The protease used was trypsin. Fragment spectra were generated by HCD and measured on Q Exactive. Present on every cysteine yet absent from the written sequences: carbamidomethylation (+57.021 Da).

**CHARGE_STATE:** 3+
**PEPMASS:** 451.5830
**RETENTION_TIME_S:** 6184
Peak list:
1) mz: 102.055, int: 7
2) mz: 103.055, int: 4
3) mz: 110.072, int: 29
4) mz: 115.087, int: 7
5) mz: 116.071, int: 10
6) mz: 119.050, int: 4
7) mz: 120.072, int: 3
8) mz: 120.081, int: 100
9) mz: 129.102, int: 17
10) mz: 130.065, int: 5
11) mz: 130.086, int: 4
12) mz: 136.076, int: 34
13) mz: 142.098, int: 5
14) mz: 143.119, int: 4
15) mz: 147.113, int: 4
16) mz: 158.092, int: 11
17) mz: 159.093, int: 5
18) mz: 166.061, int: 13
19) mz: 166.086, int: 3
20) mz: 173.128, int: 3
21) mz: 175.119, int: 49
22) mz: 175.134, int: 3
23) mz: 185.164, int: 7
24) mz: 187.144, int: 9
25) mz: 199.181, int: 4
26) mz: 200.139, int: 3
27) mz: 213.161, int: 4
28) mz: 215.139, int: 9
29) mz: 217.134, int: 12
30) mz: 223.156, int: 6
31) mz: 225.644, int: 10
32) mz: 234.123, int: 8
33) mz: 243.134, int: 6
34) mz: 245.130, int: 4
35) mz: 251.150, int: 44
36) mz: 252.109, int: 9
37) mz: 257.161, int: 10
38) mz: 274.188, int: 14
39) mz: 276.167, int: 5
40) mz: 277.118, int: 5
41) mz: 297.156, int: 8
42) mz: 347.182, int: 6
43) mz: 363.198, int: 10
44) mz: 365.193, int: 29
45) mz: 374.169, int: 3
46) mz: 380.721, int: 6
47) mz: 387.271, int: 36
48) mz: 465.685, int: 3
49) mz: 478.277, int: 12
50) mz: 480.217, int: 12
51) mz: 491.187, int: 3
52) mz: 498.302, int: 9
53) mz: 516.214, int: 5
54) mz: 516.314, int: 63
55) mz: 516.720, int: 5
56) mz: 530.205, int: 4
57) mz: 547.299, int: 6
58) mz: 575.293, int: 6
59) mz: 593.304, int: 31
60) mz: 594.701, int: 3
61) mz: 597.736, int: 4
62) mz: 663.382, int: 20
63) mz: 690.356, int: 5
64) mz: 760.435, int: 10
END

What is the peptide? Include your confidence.
IHNIDPFELVR (firm, 99%)

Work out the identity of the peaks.
175.119 (y1), 274.188 (y2), 387.271 (y3), 516.314 (y4), 663.382 (y5), 760.435 (y6), 380.721 (y6^2+), 251.150 (b2), 365.193 (b3), 478.277 (b4), 593.304 (b5), 297.156 (b5^2+), 690.356 (b6), 158.092 (y1-17), 257.161 (y2-17), 498.302 (y4-18), 347.182 (b3-18), 575.293 (b5-18), 223.156 (a2), 185.164 (internal LV-28), 213.161 (internal LV), 215.139 (internal EL-28), 217.134 (internal PF-28), 243.134 (internal EL), 245.130 (internal PF), 252.109 (internal HN), 277.118 (internal FE), 374.169 (internal PFE), 480.217 (internal HNID), 102.055 (imm(E)), 110.072 (imm(H)), 120.081 (imm(F))

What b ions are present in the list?
b2, b3, b4, b5 and b6.

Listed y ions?
y1, y2, y3, y4, y5 and y6.

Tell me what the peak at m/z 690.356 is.
Assignment for m/z 690.356: b6, i.e. the first 6 residues (IHNIDP), charge 1+.

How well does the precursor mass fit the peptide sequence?
We calculate m/z 451.5822, so the error is +1.7 ppm.